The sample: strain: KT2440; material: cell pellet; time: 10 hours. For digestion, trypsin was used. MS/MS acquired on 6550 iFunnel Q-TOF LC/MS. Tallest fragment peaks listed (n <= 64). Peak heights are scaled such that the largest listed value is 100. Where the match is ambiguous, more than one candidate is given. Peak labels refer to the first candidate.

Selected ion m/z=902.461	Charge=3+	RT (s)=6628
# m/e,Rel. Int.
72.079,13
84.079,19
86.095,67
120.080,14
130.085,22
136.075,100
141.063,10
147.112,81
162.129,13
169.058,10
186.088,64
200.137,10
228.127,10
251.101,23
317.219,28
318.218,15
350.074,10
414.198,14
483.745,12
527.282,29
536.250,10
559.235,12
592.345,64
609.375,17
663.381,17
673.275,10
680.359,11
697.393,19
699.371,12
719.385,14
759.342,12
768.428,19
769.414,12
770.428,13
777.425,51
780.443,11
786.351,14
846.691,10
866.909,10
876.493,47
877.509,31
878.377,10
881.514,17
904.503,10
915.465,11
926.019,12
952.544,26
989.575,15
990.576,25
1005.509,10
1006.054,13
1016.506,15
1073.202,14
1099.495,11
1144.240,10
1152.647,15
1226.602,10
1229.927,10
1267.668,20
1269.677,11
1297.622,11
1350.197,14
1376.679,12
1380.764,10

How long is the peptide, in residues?
25 residues long.

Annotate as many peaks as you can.
147.112: y1 +K | 317.219: y3 +GL | 592.345: y5 +FQ | 663.381: y6 +A | 777.425: y7 +N | 876.493: y8 +V | 989.575: y9 +L | 1152.647: y10 +Y | 1267.668: y11 +D | 1380.764: y12 +I | 186.088: b2 +AN | 414.198: b4 +ID | 527.282: b5 +L | 697.393: b7 +GL | 768.428: b8 +A | 881.514: b9 +L | 952.544: b10 +A | 130.085: y1-NH3 | 169.058: b2-NH3 | 680.359: b7-NH3 | 72.079: Imm-V | 86.095: Imm-L/I | 120.080: Imm-F | 136.075: Imm-Y

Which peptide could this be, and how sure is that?
ANIDLGLALAEDEIDYLVNAFQGLK
Conf.: 90%

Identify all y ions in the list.
y1, y3, y5, y6, y7, y8, y9, y10, y11 and y12.